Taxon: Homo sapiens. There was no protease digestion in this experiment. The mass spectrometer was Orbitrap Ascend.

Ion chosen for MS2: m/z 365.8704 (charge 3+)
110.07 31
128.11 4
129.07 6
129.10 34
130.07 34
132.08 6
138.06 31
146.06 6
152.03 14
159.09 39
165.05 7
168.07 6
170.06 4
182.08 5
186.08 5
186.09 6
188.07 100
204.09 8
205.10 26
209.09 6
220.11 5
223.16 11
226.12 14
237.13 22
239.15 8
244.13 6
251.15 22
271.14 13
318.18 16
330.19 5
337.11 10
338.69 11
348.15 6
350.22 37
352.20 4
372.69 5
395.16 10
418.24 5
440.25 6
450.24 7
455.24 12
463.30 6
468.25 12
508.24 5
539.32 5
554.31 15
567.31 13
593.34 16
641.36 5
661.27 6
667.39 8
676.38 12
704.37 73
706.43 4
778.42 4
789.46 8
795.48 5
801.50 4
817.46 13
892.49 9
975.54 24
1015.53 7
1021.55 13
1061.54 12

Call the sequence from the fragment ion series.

The precursor appears at m/z 365.8704 with charge 3+; its neutral mass is 1094.589 Da.

y ions: C-terminus first, starting mass water plus a proton (19.018):
y1 205.10: +186.08 = W
y2 318.18: +113.08 = L/I
y3 455.24: +137.06 = H
y4 554.31: +99.07 = V
y5 667.39: +113.08 = L/I
y6 795.48: +128.09 = K
Difference between MH+ and the last y ion: 300.12 = possibly H + Y, or N + W

b ladder as read from the N-terminus, with a proton (1.007) as the base:
b2 186.09: +185.08 = possibly A + N, or G + Q
b(n) 641.36: +455.27 = unidentified residues
b(n) 778.42: +137.06 = H
Last b -> MH+ - H2O (whole peptide): 299.17 = possibly L/I + W

Joining the ladders at b 186.09 and y 795.48: 115.03 = D

Sequence with mass gaps: (185.08 Da)DKLVHLW. Leu and Ile weigh the same, so both are written L.

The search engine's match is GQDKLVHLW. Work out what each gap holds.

185.08 = GQ (calculated 185.080)
Its calculated mass is 1094.587 Da, and the precursor gives 1094.589.

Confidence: 99%
Fragment ions: 110.07 = Imm-H | 159.09 = Imm-W | 186.09 = b2+ | 205.10 = y1+ | 318.18 = y2+ | 350.22 = LVH internal | 455.24 = y3+ | 463.30 = LVHL internal | 554.31 = y4+ | 641.36 = b6+ | 667.39 = y5+ | 778.42 = b7+ | 795.48 = y6+ | 1021.55 = y8-NH3+